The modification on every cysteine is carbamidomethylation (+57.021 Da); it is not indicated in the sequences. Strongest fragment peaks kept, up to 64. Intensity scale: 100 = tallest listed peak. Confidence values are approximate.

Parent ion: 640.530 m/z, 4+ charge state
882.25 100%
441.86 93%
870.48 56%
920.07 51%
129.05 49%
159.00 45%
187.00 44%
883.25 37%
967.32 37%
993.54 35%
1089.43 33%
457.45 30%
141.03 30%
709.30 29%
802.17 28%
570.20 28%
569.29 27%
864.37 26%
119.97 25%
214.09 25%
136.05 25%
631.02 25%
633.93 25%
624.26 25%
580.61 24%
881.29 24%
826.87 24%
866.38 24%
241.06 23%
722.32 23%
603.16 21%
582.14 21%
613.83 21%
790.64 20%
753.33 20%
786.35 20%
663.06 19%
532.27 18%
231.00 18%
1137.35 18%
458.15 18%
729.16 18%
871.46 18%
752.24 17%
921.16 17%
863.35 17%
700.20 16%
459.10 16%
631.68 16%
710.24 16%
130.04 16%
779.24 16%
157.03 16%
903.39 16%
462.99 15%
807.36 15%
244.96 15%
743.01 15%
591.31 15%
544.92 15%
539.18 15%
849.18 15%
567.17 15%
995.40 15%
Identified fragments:
ion	m/z
y7	882.25
y7^2	441.86
y15^2	870.48
y16^2	920.07
y1-18	129.05
imm(W)	159.00
b2	187.00
y7+i	883.25
y17^2	993.54
y10^2	569.29
y7-18	864.37
imm(F)	119.97
y14^2	826.87
y16^3	613.83
y10	1137.35
y4	591.31
Leading candidate: ADEEEFVSERDDPSAPGHEWEK (confidence 0.90)
Molecular formula: C109H155N29O43 | Intensity explained: 40% | Backbone bonds with an ion: 8 of 21 | Protein: Clathrin light chain (A0A913XW21) | Position in protein: 141-162 | Species: Exaiptasia diaphana | Precursor neutral mass: 2558.091 Da | Residues whose order the peaks leave open: A1-D2, E9-D12, P13-A15, P16-H18, E19-K22

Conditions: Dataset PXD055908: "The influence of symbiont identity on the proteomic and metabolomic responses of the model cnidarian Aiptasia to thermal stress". The analysed material came from Exaiptasia diaphana. The sample: material: host tissue fraction (symbionts removed). The digestion used trypsin. Mass spectrometer: Orbitrap Fusion Lumos. Fragmentation method: HCD. Fragment masses are of low resolution, good to about 0.5 m/z.